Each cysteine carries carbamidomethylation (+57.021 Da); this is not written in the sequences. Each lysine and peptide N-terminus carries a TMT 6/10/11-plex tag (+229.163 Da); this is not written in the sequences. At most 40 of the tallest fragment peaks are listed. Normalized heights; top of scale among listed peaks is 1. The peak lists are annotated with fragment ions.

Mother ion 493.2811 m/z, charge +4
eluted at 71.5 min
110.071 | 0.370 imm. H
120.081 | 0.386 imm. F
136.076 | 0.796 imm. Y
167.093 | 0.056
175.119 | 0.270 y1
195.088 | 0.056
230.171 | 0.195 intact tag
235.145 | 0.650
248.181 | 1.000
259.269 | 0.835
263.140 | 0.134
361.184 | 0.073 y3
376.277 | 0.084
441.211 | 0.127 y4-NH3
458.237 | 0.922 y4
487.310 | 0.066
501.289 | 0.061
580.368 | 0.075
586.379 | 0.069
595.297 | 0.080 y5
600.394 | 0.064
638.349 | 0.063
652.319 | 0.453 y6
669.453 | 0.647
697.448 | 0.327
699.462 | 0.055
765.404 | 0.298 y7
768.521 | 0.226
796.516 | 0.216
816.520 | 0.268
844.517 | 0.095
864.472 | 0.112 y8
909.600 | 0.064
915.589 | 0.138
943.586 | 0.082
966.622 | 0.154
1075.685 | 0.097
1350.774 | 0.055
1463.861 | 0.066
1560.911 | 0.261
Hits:
- YVFPLSGLVIGHPADR - strong
Chemical formula: C90[13C]4H145N22[15N]O23
Calculated mass: 1969.0988 Da
Intensity explained: 41%
Cleavages seen: 7 of 15
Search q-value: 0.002
From protein: FMN reductase [NAD(P)H] (nfrA2, P94424)
Location: 154-169
Taxon: Bacillus subtilis
Neutral mass: 1969.095 Da

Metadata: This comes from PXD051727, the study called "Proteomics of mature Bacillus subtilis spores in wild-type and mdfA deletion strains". Organism: Bacillus subtilis PY79. The study asks how metabolic differentiation during sporulation, which depends on the mdfA (yjbA) gene, affects the proteome of mature Bacillus subtilis spores. Wild-type and mdfA deletion spores were labelled with two TMT10plex tags (129C and 130N), combined, and split into eight high-pH reversed-phase fractions. Conditions of this sample: strain: PY79; material: mature spores; extract: high pH reversed-phase peptide fraction; fraction: 8. Cleavage enzyme: trypsin. The measurements were made on Orbitrap Fusion.